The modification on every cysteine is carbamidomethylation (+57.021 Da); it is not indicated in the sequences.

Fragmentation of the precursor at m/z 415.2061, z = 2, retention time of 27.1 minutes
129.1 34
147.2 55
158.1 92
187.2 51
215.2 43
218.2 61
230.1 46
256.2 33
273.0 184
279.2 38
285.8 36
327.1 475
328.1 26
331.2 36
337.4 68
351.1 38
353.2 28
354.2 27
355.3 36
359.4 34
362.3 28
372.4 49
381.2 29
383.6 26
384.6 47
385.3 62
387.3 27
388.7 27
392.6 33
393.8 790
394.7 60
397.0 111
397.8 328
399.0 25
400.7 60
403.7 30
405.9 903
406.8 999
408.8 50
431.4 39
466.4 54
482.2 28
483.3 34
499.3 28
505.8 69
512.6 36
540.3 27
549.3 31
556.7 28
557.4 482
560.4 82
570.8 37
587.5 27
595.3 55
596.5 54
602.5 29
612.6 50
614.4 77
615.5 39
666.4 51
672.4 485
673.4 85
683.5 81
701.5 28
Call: [Carbamyl]-NDPELAK, 0.55; or another sequence or form, 0.45
Measured neutral mass: 828.398 Da
Annotation: 129.1 (y1-H2O), 147.2 (y1), 158.1 (b1), 218.2 (y2), 256.2 (b2-NH3), 273.0 (b2), 353.2 (b3-NH3), 405.9 (prec-H2O²⁺), 482.2 (b4-NH3), 499.3 (b4), 557.4 (y5), 595.3 (b5-NH3), 666.4 (b6-NH3), 672.4 (y6), 673.4 (y6 iso1), 683.5 (b6)

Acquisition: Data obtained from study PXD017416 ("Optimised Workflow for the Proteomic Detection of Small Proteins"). Species of origin: Bacillus subtilis subsp. subtilis str. 168. The sample was digested using trypsin. Fragmentation was done with CID. Expect fragment mass errors of up to 0.5 m/z.